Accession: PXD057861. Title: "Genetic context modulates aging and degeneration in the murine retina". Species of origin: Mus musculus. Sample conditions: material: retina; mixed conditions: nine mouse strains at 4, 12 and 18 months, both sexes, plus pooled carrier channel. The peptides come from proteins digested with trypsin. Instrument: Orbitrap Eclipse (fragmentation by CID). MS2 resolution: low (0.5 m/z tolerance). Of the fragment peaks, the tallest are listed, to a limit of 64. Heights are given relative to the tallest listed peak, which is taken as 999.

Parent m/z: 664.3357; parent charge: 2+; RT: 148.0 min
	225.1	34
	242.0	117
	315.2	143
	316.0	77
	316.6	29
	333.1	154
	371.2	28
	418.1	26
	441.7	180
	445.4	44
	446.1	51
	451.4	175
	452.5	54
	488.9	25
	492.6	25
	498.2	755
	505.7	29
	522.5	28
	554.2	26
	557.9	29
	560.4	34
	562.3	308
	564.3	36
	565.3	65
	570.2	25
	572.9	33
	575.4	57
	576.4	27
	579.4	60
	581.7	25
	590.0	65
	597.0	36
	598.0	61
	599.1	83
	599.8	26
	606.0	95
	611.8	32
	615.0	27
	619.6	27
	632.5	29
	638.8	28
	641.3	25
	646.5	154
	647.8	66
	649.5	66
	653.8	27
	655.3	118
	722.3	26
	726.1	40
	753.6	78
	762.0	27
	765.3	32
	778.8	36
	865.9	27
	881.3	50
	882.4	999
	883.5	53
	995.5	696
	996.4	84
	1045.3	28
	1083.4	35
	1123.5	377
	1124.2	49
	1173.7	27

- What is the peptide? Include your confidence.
  (tmtpro)-DWFEIQW (secure, 98%)

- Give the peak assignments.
  b4 (882.4); b5 (995.5); b6 (1123.5); y2 (333.1); y2-H2O (315.2); prec-H2O^2 (655.3); b2 (606.0); b5 M+1 (996.4); b4 M+1 (883.5); y3 (446.1); y5 (722.3)

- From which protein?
  Peripherin-2 (Prph2, P15499), residues 173 to 179.

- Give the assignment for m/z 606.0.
  The ion b2 gives the peak at m/z 606.0; it corresponds to the first 2 residues (DW), charge 1+.

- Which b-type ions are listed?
  b2, b4, b5 and b6.